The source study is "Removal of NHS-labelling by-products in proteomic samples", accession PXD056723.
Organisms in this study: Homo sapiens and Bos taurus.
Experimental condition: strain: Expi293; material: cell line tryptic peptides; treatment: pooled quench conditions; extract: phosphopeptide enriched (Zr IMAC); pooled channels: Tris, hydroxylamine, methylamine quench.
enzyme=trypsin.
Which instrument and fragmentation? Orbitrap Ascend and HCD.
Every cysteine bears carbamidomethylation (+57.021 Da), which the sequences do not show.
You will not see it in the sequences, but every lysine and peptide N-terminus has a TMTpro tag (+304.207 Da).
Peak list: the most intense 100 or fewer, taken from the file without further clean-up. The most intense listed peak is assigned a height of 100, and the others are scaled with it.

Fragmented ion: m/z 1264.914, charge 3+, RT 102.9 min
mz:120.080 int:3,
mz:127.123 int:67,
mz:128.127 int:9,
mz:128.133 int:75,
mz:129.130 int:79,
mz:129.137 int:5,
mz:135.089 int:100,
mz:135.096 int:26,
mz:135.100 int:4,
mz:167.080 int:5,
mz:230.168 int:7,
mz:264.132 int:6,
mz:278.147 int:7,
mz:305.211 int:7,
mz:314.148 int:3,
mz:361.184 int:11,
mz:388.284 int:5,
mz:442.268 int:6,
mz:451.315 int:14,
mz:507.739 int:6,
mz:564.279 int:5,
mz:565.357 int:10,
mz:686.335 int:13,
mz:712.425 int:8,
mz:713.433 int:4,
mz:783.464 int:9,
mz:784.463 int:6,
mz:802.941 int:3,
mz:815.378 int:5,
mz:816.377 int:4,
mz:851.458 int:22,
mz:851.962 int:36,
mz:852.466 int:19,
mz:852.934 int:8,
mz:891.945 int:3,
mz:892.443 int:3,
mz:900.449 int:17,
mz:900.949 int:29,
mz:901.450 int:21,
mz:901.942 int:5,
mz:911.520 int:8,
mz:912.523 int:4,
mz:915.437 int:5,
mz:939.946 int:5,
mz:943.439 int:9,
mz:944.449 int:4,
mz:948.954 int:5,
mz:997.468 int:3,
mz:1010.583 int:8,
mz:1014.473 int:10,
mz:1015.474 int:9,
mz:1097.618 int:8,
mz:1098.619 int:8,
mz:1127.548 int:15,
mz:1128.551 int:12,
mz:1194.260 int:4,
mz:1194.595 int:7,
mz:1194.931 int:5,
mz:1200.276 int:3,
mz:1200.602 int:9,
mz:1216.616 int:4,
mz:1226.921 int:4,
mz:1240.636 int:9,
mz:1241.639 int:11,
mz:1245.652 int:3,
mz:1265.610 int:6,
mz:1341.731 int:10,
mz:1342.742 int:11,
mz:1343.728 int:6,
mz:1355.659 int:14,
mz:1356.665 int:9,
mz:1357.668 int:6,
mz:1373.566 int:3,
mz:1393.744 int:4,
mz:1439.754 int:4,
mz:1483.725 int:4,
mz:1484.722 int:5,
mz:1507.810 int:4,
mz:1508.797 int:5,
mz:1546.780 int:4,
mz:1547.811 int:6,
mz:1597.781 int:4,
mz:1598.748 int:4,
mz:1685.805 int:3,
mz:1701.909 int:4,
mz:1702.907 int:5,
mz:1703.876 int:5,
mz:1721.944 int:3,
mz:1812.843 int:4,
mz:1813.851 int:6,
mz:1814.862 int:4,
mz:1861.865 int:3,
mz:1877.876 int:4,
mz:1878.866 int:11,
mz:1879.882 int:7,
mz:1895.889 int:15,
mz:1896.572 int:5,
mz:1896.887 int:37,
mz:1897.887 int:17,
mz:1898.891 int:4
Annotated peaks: 451.32 = y1 | 565.36 = y2 | 712.43 = y3 | 783.46 = y4 | 911.52 = y5 | 1010.58 = y6 | 1097.62 = y7 | 1341.73 = y9 | 900.45 = y13^2+ | 442.27 = b1 | 686.34 = b3 | 815.38 = b4 | 943.44 = b5 | 1014.47 = b6 | 507.74 = b6^2+ | 1127.55 = b7 | 564.28 = b7^2+ | 1240.64 = b8 | 1355.66 = b9 | 1483.73 = b10 | 1597.78 = b11 | 1812.84 = b13 | 1507.81 = y11-H3PO4 | 1685.81 = y12-NH3 | 802.94 = y12-H3PO4^2+ | 1701.91 = y13-H3PO4 | 851.46 = y13-H3PO4^2+ | 891.95 = y13-NH3^2+ | 1895.89 = b14-H3PO4 | 915.44 = a5 | 1896.89 = parent^2+ | 120.08 = imm F | 305.21 = cleaved tag | 127.12 = tag reporter | 128.13 = tag reporter | 128.13 = tag reporter | 129.13 = tag reporter | 129.14 = tag reporter | 713.43 = y3 13C | 784.46 = y4 13C | 816.38 = b4 13C | 851.96 = y13-H3PO4^2+ 13C | 852.47 = y13-H3PO4^2+ 13C2 | 892.44 = y13-NH3^2+ 13C | 900.95 = y13^2+ 13C | 901.45 = y13^2+ 13C2 | 912.52 = y5 13C | 944.45 = b5 13C | 1015.47 = b6 13C | 1098.62 = y7 13C | 1128.55 = b7 13C | 1241.64 = b8 13C | 1342.74 = y9 13C | 1356.67 = b9 13C | 1357.67 = b9 13C2 | 1484.72 = b10 13C | 1702.91 = y13-H3PO4 13C | 1813.85 = b13 13C | 1814.86 = b13 13C2
Candidate: HEDEQALLDQNSQT(+79.97)PPPS(+79.97)PFSVQAFNK, probability 65%; or HEDEQALLDQNS(+79.97)QTPPPS(+79.97)PFSVQAFNK, probability 35%
These differ only in where the modification sits.
Species: Homo sapiens
Observed mass: 3791.720 Da